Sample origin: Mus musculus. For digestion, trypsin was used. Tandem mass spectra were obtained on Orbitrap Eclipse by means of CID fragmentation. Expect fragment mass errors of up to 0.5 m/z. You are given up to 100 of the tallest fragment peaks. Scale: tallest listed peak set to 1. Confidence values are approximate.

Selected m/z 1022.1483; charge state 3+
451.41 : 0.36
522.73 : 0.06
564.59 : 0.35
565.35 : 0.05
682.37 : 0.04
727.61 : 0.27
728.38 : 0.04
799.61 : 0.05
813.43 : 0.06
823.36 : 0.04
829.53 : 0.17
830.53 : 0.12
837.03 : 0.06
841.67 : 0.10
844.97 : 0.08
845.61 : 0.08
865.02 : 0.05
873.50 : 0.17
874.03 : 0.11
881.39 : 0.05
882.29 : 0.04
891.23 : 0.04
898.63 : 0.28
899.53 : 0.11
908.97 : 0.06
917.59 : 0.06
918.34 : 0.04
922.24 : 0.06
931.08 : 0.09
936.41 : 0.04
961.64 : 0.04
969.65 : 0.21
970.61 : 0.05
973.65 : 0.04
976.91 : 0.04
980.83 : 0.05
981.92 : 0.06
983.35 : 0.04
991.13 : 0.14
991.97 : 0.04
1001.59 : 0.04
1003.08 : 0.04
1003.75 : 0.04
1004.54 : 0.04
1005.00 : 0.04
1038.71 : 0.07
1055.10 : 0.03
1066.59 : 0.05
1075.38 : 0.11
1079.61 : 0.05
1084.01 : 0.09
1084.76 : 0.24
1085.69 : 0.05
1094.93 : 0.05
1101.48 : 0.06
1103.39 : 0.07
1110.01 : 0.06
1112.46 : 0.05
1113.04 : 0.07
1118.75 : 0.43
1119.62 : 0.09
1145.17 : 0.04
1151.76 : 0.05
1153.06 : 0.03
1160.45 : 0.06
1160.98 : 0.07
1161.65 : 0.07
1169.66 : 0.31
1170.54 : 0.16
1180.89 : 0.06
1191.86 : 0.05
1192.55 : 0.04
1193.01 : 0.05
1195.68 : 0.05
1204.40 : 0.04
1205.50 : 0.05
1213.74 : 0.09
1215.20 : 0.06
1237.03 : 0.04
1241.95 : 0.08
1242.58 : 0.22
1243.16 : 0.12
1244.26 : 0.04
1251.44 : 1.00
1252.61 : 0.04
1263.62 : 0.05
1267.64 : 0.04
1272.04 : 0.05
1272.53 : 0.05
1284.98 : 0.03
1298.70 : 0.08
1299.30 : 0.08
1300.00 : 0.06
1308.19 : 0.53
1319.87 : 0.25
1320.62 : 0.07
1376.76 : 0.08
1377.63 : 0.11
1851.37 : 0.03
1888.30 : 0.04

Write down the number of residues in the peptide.
Residues: 24.

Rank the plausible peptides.
1. AHLSIC(cam)FPDYDGPNTYEDAGNYIK(tmtpro) (99%)

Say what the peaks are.
451.41 [y1+ +K(tmtpro)] | 564.59 [y2+ +I] | 727.61 [y3+ +Y] | 841.67 [y4+ +N] | 898.63 [y5+ +G] | 969.65 [y6+ +A] | 1084.76 [y7+ +D] | 1213.74 [y8+ +E] | 873.50 [y13++] | 931.08 [y14++ +D] | 1118.75 [y17++ +PDY] | 682.37 [b6+] | 829.53 [b7+ +F] | 991.13 [b17++] | 1084.01 [b19++ +DA] | 1169.66 [b21++ +GN] | 1251.44 [b22++ +Y] | 1298.70 [b23-H2O++] | 1075.38 [b19-H2O++ or b19-NH3++] | 1319.87 [y20-H2O++ or b11+] | 1376.76 [b12+ or y9+] | 830.53 [b7+ isotope] | 899.53 [y5+ isotope] | 970.61 [y6+ isotope] | 1085.69 [y7+ isotope]

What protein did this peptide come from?
Guanine nucleotide-binding protein G(t) subunit alpha-1 (Gnat1, P20612), residues 277 to 300.